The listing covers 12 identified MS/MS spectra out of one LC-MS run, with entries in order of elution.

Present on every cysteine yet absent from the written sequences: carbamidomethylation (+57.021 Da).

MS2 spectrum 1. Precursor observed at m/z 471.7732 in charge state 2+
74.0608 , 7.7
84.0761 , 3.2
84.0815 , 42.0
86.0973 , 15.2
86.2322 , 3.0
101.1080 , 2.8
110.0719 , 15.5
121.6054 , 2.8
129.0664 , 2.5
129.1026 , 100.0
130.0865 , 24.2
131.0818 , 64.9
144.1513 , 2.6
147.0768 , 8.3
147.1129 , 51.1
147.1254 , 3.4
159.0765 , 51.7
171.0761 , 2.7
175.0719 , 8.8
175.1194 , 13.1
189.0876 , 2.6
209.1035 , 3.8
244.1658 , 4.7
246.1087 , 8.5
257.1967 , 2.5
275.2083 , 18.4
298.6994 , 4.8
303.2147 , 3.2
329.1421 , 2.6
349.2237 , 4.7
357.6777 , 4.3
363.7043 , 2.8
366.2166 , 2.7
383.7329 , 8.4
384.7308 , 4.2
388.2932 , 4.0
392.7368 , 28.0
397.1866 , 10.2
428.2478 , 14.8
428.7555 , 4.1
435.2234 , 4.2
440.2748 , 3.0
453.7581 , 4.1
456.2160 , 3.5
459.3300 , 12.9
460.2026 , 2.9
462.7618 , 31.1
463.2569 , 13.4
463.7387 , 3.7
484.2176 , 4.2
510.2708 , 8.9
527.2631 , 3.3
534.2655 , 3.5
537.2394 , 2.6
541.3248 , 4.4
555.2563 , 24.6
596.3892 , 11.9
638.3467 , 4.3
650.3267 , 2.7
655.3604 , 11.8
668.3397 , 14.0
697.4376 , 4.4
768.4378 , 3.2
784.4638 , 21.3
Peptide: SASTHAIKK
Estimated confidence: 0.99
Modifications: none | Theoretical neutral mass: 941.5294 Da | Bond coverage: 7 of 8 | Protein match: J domain-containing protein (A0A7M7IMV5) | Stretches of unproven order: S1-A2
Ion assignments: 74.06 immonium T, 84.08 immonium K-NH3, 86.10 immonium L/I, 101.11 immonium K, 110.07 immonium H, 129.10 y1-H2O, 130.09 y1-NH3, 131.08 a2, 147.11 y1, 159.08 b2, 171.08 internal ST-H2O, 189.09 internal ST, 209.10 internal HA, 246.11 b3, 257.20 y2-H2O, 275.21 y2, 298.70 y5^2+, 329.14 b4-H2O, 349.22 y6^2+, 383.73 y7-H2O^2+, 388.29 y3, 392.74 y7^2+, 397.19 internal ASTH, 459.33 y4, 462.76 parent-H2O^2+, 463.26 parent-NH3^2+, 484.22 b5, 537.24 b6-H2O, 555.26 b6, 596.39 y5, 650.33 b7-H2O, 668.34 b7, 697.44 y6, 784.46 y7

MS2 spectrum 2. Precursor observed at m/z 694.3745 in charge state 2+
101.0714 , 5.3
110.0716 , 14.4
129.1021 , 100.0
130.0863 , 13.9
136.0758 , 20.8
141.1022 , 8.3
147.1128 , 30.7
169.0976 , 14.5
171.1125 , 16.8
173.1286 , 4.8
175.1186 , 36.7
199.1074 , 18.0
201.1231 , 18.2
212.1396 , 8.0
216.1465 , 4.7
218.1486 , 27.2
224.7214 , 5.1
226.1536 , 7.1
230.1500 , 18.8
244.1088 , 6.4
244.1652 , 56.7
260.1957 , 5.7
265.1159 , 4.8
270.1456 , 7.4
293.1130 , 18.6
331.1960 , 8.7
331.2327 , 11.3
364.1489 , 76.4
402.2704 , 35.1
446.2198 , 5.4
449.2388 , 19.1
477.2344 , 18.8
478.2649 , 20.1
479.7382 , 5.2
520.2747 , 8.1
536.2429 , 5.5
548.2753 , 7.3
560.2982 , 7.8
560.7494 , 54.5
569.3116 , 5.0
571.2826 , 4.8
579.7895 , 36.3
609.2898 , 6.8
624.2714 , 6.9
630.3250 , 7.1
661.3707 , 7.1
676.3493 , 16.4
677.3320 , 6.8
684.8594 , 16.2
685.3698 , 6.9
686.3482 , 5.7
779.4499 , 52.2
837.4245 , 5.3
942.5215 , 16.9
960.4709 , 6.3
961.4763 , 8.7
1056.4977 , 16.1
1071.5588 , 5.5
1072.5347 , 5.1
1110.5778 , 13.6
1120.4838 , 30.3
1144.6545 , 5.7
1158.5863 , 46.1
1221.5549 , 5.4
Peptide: TKSEYPLHSAVR
Estimated confidence: 0.90
Modifications: none | Theoretical neutral mass: 1386.7256 Da | Bond coverage: 6 of 11 | Protein match: Ankyrin repeat and FYVE domain-containing protein 1 (100119128, A0A7M7IPU0) | Stretches of unproven order: T1-K2, P6-L7, H8-V11
Ion assignments: 110.07 immonium H, 136.08 immonium Y, 175.12 y1, 212.14 b2-H2O, 230.15 b2, 446.22 b4, 569.31 y5, 571.28 y10-NH3^2+, 579.79 y10^2+, 609.29 b5, 685.37 parent-H2O^2+, 779.45 y7, 942.52 y8, 1071.56 y9, 1158.59 y10

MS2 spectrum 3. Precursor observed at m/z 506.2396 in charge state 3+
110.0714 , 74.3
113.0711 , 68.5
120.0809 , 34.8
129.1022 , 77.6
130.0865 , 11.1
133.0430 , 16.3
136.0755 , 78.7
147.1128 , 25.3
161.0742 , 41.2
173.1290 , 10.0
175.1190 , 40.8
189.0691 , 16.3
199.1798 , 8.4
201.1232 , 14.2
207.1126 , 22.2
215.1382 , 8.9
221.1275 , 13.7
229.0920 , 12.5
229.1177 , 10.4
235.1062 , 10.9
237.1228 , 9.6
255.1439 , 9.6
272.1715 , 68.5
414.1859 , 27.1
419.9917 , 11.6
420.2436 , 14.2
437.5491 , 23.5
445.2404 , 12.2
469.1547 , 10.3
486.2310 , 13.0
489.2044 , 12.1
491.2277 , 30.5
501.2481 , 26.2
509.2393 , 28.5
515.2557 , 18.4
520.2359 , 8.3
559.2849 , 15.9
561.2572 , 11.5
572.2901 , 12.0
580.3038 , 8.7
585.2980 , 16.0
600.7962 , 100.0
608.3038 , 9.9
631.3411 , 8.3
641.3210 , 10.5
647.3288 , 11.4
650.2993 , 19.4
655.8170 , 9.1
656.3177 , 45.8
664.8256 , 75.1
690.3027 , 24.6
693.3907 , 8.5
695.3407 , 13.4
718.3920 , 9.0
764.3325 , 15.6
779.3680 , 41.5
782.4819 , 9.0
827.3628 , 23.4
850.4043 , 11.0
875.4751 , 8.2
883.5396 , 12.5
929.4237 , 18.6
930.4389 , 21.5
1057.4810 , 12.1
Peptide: GMQGGRPGGGFGGEPR
Estimated confidence: 0.90
Modifications: none | Theoretical neutral mass: 1515.7001 Da | Bond coverage: 7 of 15 | Protein match: Eukaryotic translation initiation factor 4H (100114300, A0A7M7HDG2) | Stretches of unproven order: G1-M2, G5-R6, P7-F11, G12-E14
Ion assignments: 120.08 immonium F, 161.07 a2, 175.12 y1, 189.07 b2, 255.14 y2-NH3, 272.17 y2, 515.26 y5, 572.29 y12^2+, 600.80 y13^2+, 655.82 y14-H2O^2+, 656.32 y14-NH3^2+, 664.83 y14^2+, 930.44 y10

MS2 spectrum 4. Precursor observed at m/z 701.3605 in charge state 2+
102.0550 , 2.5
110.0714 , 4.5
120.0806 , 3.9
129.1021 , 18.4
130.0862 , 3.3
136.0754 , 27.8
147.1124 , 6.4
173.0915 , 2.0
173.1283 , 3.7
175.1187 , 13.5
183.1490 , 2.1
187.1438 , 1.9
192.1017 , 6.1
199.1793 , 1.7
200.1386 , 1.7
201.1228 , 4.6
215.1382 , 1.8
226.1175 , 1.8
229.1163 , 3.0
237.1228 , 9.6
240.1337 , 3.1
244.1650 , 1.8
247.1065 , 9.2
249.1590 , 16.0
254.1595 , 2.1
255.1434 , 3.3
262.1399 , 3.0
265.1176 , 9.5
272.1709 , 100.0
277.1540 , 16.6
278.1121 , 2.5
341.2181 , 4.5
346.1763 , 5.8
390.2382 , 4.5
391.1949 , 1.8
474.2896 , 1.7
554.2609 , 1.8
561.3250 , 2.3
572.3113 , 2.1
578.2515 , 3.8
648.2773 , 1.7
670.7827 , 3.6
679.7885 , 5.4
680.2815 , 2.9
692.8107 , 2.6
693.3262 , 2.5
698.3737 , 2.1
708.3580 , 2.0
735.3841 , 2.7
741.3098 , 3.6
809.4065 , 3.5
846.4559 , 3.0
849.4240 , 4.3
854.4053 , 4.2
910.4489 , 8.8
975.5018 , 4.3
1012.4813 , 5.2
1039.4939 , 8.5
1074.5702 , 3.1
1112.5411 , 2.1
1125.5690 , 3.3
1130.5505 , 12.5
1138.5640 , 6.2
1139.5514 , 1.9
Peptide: YLLYNYGKDPR
Estimated confidence: 0.99
Modifications: none | Theoretical neutral mass: 1400.7089 Da | Bond coverage: 7 of 10 | Protein match: Peptidase M14 domain-containing protein (A0A7M7QXF9) | Stretches of unproven order: Y1-L2, G7-D9
Ion assignments: 136.08 immonium Y, 175.12 y1, 249.16 a2, 254.16 y2-H2O, 255.14 y2-NH3, 272.17 y2, 277.15 b2, 278.11 internal YN, 390.24 b3, 391.19 internal LYN, 554.26 internal LYNY, 572.31 y5, 735.38 y6, 849.42 y7, 1012.48 y8, 1112.54 b9-H2O, 1125.57 y9, 1130.55 b9

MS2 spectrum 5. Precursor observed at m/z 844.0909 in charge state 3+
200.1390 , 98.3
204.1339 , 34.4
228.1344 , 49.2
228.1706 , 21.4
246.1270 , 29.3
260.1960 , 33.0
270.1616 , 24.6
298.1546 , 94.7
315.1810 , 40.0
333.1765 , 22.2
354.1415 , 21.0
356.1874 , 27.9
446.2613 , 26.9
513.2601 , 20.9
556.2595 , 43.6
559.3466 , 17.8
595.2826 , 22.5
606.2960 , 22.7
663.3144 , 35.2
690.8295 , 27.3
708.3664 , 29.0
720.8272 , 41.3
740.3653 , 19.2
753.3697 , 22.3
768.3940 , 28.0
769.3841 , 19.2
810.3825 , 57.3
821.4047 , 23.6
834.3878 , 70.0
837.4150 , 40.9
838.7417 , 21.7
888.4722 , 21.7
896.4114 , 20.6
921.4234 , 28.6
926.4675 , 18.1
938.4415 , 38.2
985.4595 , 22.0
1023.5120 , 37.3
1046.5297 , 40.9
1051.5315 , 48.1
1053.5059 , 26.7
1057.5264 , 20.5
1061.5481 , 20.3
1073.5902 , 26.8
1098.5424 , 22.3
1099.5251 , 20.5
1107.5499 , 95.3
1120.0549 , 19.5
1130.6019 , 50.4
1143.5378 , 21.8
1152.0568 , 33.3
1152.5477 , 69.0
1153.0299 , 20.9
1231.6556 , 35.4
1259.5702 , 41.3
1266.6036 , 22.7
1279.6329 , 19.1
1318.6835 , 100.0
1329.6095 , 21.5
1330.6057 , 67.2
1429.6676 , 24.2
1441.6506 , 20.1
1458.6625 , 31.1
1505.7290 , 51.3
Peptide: VKAQGM[Oxidation]GVHTPEEVLQFGCADLK
Estimated confidence: 0.90
Modifications: oxidation on M6 | Theoretical neutral mass: 2529.2356 Da | Bond coverage: 11 of 22 | Stretches of unproven order: V1-K2, A3-T10, P11-E12, A20-D21, L22-K23
Ion assignments: 228.17 b2, 260.20 y2, 446.26 y4, 513.26 b10^2+, 606.30 y5, 663.31 y6, 690.83 b13^2+, 740.37 b14^2+, 753.37 y13^2+, 810.38 y7, 921.42 y8-NH3, 938.44 y8, 1051.53 y9, 1143.54 y21-NH3^2+, 1152.06 y21^2+, 1279.63 y11, 1505.73 y13
Apparently also in the isolation window: WKTEDQVSHVSTGGGASLELLEGK, charge 3, m/z 843.43; its peaks: 204.13 y2, 315.18 b2, 333.18 y3, 559.35 y5, 1073.59 y11, 1130.60 y12, 1231.66 y13, 1318.68 y14

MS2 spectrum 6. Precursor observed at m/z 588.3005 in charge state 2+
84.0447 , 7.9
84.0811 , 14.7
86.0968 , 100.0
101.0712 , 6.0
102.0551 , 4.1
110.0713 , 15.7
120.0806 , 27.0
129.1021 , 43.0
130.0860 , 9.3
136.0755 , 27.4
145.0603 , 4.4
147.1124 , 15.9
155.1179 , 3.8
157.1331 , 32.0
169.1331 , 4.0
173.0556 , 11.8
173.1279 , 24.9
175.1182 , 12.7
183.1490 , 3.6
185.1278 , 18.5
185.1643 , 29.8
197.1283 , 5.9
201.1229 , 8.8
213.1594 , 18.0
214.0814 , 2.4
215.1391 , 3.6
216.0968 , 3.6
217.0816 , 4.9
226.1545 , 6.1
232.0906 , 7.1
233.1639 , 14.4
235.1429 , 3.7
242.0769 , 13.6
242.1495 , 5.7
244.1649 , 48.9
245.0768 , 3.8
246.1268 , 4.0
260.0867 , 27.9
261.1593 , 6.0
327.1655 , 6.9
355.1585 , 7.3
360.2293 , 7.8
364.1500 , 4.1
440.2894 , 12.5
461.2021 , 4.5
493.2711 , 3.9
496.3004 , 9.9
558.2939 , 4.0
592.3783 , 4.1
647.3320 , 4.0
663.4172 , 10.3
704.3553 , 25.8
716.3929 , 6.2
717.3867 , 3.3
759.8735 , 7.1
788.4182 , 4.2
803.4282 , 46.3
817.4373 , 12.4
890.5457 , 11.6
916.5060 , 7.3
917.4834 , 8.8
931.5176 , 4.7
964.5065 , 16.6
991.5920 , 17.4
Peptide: DGSISEFPVPK
Estimated confidence: 0.99
Modifications: none | Theoretical neutral mass: 1174.5870 Da | Bond coverage: 7 of 10 | Stretches of unproven order: D1-G2, E6-F7, P8-V9
Ion assignments: 84.04 immonium E-H2O, 84.08 immonium K-NH3, 86.10 immonium L/I, 102.06 immonium E, 120.08 immonium F, 129.10 y1-H2O, 130.09 y1-NH3, 145.06 a2, 147.11 y1, 169.13 internal PV-CO, 173.06 b2, 173.13 internal SI-CO, 197.13 internal PV, 201.12 internal SI, 217.08 internal SE, 226.15 y2-H2O, 232.09 a3, 242.08 b3-H2O, 244.16 y2, 260.09 b3, 355.16 b4-H2O, 364.15 internal SEF, 440.29 y4, 461.20 internal SEFP, 493.27 y9-H2O^2+, 716.39 y6, 803.43 y7, 916.51 y8
Apparently also in the isolation window: ALTGGIAGLFKK, charge 2, m/z 588.36; its peaks: 185.13 b2, 592.38 y5, 663.42 y6, 890.55 y9, 991.59 y10

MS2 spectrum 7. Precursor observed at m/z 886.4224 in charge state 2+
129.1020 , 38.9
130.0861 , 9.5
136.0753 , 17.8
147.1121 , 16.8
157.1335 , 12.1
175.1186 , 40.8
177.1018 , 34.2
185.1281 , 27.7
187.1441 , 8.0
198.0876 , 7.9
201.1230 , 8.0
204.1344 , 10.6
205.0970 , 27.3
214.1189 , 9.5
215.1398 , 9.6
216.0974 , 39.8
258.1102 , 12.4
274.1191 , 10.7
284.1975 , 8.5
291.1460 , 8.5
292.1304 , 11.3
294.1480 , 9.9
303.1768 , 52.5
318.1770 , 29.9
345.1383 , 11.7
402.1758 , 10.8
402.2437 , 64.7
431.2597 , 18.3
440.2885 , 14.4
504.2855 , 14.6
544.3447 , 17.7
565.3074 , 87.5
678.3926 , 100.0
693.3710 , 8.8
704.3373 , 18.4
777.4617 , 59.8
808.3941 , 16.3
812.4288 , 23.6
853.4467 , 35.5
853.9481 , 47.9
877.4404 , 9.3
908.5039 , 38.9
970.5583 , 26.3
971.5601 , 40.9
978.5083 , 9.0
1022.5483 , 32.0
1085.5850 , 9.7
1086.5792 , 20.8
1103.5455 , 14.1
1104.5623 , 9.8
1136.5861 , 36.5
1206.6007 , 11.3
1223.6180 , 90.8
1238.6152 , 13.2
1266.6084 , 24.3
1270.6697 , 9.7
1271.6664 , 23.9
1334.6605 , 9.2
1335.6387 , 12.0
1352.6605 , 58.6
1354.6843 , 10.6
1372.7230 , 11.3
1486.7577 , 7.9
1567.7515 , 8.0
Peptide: GFSQESNNMVLYVQR
Estimated confidence: 0.99
Modifications: none | Theoretical neutral mass: 1770.8359 Da | Bond coverage: 13 of 14 | Stretches of unproven order: G1-F2
Ion assignments: 136.08 immonium Y, 175.12 y1, 177.10 a2, 198.09 internal SQ-H2O, 205.10 b2, 216.10 internal SQ, 258.11 internal QE, 274.12 b3-H2O, 292.13 b3, 303.18 y2, 345.14 internal SQE, 402.18 b4-H2O, 402.24 y3, 565.31 y4, 678.39 y5, 777.46 y6, 908.50 y7, 1022.55 y8, 1136.59 y9, 1206.60 y10-NH3, 1223.62 y10, 1334.66 y11-H2O, 1335.64 y11-NH3, 1352.66 y11, 1567.75 y13

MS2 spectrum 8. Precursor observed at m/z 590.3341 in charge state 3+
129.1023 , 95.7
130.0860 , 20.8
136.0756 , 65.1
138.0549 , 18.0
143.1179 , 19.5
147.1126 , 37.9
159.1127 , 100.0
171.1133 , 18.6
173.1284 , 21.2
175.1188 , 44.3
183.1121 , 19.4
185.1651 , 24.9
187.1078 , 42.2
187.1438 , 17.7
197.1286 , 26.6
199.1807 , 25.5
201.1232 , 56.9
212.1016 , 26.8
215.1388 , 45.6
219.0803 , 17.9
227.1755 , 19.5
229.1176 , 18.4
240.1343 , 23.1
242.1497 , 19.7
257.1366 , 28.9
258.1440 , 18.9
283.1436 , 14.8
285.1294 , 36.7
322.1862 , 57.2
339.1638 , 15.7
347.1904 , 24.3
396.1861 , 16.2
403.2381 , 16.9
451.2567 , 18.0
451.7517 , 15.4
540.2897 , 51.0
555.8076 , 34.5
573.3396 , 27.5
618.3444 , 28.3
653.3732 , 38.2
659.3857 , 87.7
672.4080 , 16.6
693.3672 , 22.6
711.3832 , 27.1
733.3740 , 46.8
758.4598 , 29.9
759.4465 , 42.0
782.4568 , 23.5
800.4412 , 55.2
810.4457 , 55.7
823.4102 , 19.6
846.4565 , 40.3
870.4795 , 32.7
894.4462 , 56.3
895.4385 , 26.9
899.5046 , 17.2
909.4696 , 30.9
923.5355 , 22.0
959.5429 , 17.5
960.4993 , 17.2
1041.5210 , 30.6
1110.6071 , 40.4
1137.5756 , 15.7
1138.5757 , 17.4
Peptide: KQLAAFPNVFIHVER
Estimated confidence: 0.90
Modifications: none | Theoretical neutral mass: 1767.9784 Da | Bond coverage: 6 of 14 | Stretches of unproven order: K1-F6, P7-N8, H12-E14
Ion assignments: 175.12 y1, 240.13 b2-NH3, 540.29 y4, 555.81 y9^2+, 653.37 y5, 659.39 b6, 800.44 y6, 870.48 b8, 899.50 y7, 1110.61 y9

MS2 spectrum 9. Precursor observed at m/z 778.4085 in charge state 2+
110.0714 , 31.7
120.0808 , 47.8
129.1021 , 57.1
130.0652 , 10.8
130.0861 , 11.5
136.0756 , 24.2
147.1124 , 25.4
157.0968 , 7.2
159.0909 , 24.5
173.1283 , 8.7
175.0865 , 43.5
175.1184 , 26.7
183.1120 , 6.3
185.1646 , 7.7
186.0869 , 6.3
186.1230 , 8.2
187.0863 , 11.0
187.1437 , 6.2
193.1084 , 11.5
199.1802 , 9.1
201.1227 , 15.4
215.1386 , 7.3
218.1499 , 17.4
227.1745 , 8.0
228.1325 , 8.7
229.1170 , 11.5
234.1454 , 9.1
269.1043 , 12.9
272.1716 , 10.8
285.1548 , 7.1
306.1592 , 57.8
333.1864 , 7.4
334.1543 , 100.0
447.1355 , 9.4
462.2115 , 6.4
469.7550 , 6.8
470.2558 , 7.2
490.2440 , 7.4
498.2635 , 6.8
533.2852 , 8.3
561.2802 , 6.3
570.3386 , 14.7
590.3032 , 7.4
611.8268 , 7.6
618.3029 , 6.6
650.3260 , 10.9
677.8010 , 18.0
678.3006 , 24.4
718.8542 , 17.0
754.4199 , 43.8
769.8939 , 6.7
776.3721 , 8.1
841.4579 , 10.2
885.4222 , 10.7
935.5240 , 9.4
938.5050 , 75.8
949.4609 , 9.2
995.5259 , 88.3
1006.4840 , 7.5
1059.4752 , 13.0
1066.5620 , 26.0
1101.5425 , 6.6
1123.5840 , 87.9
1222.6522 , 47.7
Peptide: FWVGAGPSPSPQGIR
Estimated confidence: 0.90
Modifications: none | Theoretical neutral mass: 1554.7943 Da | Bond coverage: 9 of 14 | Stretches of unproven order: F1-W2, P9-S10, P11-I14
Ion assignments: 120.08 immonium F, 129.10 internal VG-CO, 157.10 internal VG, 159.09 immonium W, 175.12 y1, 186.09 internal QG, 228.13 internal VGA, 285.15 internal VGAG, 306.16 a2, 334.15 b2, 469.76 y9^2+, 470.26 y9^2+ isotope, 490.24 b4, 498.26 y10^2+, 533.29 a5, 561.28 b5, 570.34 y5, 590.30 a6, 611.83 y13^2+, 618.30 b6, 754.42 y7, 769.89 parent-NH3^2+, 841.46 y8, 938.51 y9, 995.53 y10, 1066.56 y11, 1123.58 y12, 1222.65 y13

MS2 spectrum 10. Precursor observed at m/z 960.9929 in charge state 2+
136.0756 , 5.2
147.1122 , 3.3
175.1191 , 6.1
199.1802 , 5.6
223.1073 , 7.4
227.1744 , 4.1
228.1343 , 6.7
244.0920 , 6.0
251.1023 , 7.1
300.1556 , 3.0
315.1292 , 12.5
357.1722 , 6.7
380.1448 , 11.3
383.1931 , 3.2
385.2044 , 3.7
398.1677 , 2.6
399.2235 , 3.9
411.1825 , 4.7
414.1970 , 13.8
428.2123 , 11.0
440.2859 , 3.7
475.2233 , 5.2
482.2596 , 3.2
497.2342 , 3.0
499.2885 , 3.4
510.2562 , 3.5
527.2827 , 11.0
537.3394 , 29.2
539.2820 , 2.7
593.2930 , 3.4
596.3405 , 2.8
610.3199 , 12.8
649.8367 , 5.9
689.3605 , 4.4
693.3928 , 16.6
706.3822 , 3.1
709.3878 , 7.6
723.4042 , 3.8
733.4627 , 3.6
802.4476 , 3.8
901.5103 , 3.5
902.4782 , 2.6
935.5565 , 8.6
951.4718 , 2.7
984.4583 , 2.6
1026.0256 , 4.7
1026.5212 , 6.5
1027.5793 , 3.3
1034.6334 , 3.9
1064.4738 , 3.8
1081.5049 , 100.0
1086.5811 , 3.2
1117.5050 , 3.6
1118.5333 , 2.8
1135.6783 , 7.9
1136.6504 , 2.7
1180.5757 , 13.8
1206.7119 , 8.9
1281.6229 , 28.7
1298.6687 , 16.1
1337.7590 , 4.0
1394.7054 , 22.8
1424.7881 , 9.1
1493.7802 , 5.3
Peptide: INEAVITVPGYFNQAER
Estimated confidence: 0.99
Modifications: none | Theoretical neutral mass: 1919.9741 Da | Bond coverage: 8 of 16 | Stretches of unproven order: I1-N2, E3-A4, G10-E16
Ion assignments: 136.08 immonium Y, 175.12 y1, 228.13 b2, 244.09 internal NE, 300.16 internal EAV, 315.13 internal NEA, 414.20 internal NEAV, 428.21 b4, 499.29 a5, 510.26 b5-NH3, 527.28 b5, 723.40 b7-H2O, 984.46 y8, 1064.47 y9-NH3, 1081.50 y9, 1180.58 y10, 1281.62 y11, 1394.71 y12, 1493.78 y13
Apparently also in the isolation window: IIGDVSMATVTTPVPPPVK, charge 2, m/z 961.54; its peaks: 147.11 y1, 227.17 b2, 399.22 b4, 440.29 y4, 537.34 y5, 733.46 y7, 935.56 y9, 1135.68 y11, 1206.71 y12, 1337.76 y13, 1424.79 y14

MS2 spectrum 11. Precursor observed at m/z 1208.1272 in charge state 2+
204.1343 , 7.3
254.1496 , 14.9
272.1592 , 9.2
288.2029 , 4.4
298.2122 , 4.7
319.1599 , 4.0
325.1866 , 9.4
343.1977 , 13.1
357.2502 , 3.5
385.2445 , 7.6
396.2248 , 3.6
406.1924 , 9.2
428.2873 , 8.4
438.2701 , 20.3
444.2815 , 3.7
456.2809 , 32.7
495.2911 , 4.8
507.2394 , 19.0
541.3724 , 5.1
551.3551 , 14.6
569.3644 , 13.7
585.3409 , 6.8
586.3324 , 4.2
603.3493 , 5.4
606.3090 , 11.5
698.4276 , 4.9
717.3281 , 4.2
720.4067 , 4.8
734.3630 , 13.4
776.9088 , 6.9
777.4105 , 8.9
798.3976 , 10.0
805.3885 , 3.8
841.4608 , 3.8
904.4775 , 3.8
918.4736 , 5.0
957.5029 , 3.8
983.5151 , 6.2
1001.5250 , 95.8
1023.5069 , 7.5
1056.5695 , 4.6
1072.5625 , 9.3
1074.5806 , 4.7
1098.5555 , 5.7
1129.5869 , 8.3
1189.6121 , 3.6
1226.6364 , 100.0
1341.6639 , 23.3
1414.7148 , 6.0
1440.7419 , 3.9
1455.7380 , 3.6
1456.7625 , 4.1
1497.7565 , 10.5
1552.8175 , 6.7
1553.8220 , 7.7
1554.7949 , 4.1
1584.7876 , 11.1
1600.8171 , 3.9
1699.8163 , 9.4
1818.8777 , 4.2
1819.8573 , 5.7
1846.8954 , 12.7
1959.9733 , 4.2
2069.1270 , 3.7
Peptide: GTIIAIFDSGVDPGAPGLQVTSDGK
Estimated confidence: 0.99
Modifications: none | Theoretical neutral mass: 2414.2329 Da | Bond coverage: 20 of 24 | Protein match: Tripeptidyl-peptidase 2 (100122357, A0A7M7IQV3) | Stretches of unproven order: G1-I3, G17-L18, G24-K25
Ion assignments: 204.13 y2, 254.15 b3-H2O, 272.16 b3, 298.21 internal IIA, 319.16 y3, 357.25 a4, 385.24 b4, 396.22 internal PGLQ, 406.19 y4, 428.29 a5, 438.27 b5-H2O, 456.28 b5, 495.29 internal PGLQV, 507.24 y5, 541.37 a6, 551.36 b6-H2O, 569.36 b6, 606.31 y6, 698.43 b7-H2O, 734.36 y7, 904.48 y9, 957.50 b10-H2O, 983.52 y10-H2O, 1001.53 y10, 1056.57 b11-H2O, 1072.56 y11, 1074.58 b11, 1129.59 y12, 1189.61 b12, 1226.64 y13, 1341.66 y14, 1414.71 b15, 1440.74 y15, 1497.76 y16, 1584.79 y17, 1699.82 y18, 1846.90 y19, 1959.97 y20

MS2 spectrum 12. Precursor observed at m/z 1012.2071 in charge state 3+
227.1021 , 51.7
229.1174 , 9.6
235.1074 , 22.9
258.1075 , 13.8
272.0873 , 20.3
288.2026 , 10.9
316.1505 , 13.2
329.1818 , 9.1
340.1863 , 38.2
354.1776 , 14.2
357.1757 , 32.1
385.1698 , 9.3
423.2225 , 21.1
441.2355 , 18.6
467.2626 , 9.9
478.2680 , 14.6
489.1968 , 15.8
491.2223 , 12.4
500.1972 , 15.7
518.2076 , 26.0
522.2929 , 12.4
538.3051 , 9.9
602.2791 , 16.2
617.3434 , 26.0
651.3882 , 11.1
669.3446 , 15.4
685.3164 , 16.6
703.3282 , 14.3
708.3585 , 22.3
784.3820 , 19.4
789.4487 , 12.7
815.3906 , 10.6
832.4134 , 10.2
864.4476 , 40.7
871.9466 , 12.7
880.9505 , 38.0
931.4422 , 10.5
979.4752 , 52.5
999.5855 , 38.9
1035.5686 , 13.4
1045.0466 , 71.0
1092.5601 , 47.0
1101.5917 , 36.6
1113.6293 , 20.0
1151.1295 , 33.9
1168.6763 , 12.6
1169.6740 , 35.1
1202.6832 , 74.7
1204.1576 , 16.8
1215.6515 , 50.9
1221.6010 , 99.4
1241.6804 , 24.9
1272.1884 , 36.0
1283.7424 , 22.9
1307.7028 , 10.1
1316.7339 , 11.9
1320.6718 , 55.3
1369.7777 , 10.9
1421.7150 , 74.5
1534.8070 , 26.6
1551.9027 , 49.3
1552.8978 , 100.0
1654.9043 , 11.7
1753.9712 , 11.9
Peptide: DSSIDIPQQIAIVDAVKPWIEEEVVLK
Estimated confidence: 0.90
Modifications: none | Theoretical neutral mass: 3033.6274 Da | Bond coverage: 7 of 26 | Stretches of unproven order: D1-I4, P7-I12, D14-V16, P18-K27
Ion assignments: 272.09 b3-H2O, 385.17 b4-H2O, 500.20 b5-H2O, 518.21 b5, 1202.68 y21^2+, 1241.68 y10, 1316.73 y23^2+, 1369.78 y11, 1654.90 y14, 1753.97 y15

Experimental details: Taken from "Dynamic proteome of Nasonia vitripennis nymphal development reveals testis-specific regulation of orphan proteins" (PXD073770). The sample comes from Nasonia vitripennis. Digestion: trypsin. Tandem mass spectra were obtained on Q Exactive HF.